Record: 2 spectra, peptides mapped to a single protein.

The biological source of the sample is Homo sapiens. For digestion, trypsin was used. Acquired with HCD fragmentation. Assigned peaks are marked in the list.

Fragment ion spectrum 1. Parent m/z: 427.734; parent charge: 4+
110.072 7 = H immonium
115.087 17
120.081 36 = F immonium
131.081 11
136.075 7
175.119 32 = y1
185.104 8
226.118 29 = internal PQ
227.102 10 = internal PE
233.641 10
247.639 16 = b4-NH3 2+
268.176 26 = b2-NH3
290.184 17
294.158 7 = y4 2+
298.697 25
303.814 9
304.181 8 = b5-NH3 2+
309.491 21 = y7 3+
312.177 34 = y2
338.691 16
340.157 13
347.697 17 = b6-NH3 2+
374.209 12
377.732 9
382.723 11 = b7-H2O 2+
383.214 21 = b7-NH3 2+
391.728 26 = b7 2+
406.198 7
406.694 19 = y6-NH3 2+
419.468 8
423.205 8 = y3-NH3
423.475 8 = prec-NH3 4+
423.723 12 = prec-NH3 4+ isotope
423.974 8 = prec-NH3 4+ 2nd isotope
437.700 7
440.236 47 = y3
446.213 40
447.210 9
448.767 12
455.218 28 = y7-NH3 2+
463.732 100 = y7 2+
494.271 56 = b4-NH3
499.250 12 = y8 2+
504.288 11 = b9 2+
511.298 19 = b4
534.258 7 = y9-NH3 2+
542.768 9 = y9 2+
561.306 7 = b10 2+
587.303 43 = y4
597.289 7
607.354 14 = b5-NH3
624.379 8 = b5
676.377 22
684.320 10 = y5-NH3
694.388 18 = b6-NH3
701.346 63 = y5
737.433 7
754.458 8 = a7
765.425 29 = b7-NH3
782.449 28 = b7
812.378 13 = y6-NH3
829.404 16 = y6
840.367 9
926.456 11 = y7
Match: KRPEISAPQNFQHR (0.90)

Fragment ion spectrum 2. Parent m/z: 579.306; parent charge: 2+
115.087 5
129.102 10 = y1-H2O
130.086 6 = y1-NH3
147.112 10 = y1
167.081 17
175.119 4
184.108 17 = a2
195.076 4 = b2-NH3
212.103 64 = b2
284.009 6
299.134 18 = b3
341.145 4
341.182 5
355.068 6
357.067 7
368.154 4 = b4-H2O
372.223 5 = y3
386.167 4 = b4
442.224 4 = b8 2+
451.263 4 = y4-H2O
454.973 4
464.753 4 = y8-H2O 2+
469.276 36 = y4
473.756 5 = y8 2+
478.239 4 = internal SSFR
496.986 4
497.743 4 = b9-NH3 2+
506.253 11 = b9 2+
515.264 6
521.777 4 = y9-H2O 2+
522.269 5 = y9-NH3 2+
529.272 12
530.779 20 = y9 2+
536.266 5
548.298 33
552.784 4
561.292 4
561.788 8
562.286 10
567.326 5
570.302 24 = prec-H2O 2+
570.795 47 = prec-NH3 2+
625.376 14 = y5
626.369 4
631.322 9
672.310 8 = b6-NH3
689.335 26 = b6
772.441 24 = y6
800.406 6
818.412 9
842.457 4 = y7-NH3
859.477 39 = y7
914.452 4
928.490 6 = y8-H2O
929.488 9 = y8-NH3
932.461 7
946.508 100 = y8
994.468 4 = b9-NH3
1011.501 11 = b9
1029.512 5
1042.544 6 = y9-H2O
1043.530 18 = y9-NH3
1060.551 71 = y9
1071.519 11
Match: PNSSFRPPQK (0.99)

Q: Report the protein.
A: Serine/threonine-protein kinase PAK 6 (PAK6, Q9NQU5).

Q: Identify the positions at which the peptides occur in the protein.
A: KRPEISAPQNFQHR (8-21), PNSSFRPPQK (287-296).

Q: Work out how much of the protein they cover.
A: They account for 24 of the protein's 681 residues (4%).